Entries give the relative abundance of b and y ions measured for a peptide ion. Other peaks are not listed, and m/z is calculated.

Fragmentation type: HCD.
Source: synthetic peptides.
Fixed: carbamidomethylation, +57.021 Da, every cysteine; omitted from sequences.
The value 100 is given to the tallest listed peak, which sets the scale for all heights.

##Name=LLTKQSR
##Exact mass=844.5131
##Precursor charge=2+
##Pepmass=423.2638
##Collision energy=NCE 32
| Ion m/z | rel. int. [%] | ion |
| --- | --- | --- |
| 175.119 | 6 | y(1) |
| 227.175 | 13 | b(2) |
| 259.656 | 5 | y(4)++ |
| 262.151 | 6 | y(2) |
| 310.180 | 21 | y(5)++ |
| 366.722 | 21 | y(6)++ |
| 390.210 | 25 | y(3) |
| 518.305 | 28 | y(4) |
| 619.352 | 100 | y(5) |
| 732.436 | 17 | y(6) |
END

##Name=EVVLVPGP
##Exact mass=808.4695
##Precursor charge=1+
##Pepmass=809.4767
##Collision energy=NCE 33
| Ion m/z | rel. int. [%] | ion |
| --- | --- | --- |
| 116.071 | 9 | y(1) |
| 173.092 | 12 | y(2) |
| 229.118 | 11 | b(2) |
| 270.145 | 92 | y(3) |
| 328.187 | 58 | b(3) |
| 369.213 | 8 | y(4) |
| 441.271 | 100 | b(4) |
| 540.339 | 24 | b(5) |
END

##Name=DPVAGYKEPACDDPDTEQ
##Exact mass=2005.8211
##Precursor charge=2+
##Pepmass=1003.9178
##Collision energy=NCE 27
| Ion m/z | rel. int. [%] | ion |
| --- | --- | --- |
| 147.076 | 17 | y(1) |
| 213.087 | 37 | b(2) |
| 276.119 | 8 | y(2) |
| 312.155 | 65 | b(3) |
| 377.167 | 11 | y(3) |
| 383.193 | 49 | b(4) |
| 440.214 | 25 | b(5) |
| 589.246 | 66 | y(5) |
| 603.277 | 35 | b(6) |
| 652.285 | 3 | b(12)++ |
| 704.273 | 7 | y(6) |
| 709.798 | 12 | b(13)++ |
| 731.372 | 14 | b(7) |
| 758.325 | 4 | b(14)++ |
| 812.825 | 1 | y(14)++ |
| 815.838 | 13 | b(15)++ |
| 848.344 | 6 | y(15)++ |
| 860.415 | 73 | b(8) |
| 866.362 | 20 | b(16)++ |
| 930.883 | 13 | b(17)++ |
| 946.404 | 2 | y(17)++ |
| 957.468 | 4 | b(9) |
| 979.331 | 7 | y(8) |
| 1028.505 | 21 | b(10) |
| 1050.368 | 2 | y(9) |
| 1147.421 | 29 | y(10) |
| 1188.535 | 18 | b(11) |
| 1276.463 | 6 | y(11) |
| 1303.562 | 40 | b(12) |
| 1404.558 | 15 | y(12) |
| 1418.589 | 100 | b(13) |
| 1515.642 | 6 | b(14) |
| 1567.622 | 7 | y(13) |
| 1624.643 | 30 | y(14) |
| 1630.669 | 16 | b(15) |
| 1695.680 | 17 | y(15) |
| 1731.717 | 8 | b(16) |
| 1794.749 | 2 | y(16) |
| 1860.759 | 4 | b(17) |
END

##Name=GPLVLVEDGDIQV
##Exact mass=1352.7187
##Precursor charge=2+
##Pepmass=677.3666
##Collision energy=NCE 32
| Ion m/z | rel. int. [%] | ion |
| --- | --- | --- |
| 118.086 | 25 | y(1) |
| 155.081 | 26 | b(2) |
| 246.145 | 50 | y(2) |
| 268.166 | 55 | b(3) |
| 367.234 | 41 | b(4) |
| 480.318 | 62 | b(5) |
| 579.386 | 59 | b(6) |
| 708.429 | 22 | b(7) |
| 823.456 | 13 | b(8) |
| 880.477 | 6 | b(9) |
| 995.504 | 100 | b(10) |
| 1108.589 | 11 | b(11) |
END

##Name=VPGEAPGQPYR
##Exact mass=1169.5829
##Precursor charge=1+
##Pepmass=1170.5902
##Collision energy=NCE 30
| Ion m/z | rel. int. [%] | ion |
| --- | --- | --- |
| 175.119 | 9 | y(1) |
| 383.193 | 3 | b(4) |
| 435.235 | 20 | y(3) |
| 454.230 | 12 | b(5) |
| 563.294 | 4 | y(4) |
| 608.304 | 2 | b(7) |
| 717.368 | 30 | y(6) |
| 736.362 | 31 | b(8) |
| 788.405 | 100 | y(7) |
| 917.448 | 4 | y(8) |
| 974.469 | 35 | y(9) |
| 996.479 | 7 | b(10) |
| 1071.522 | 7 | y(10) |
END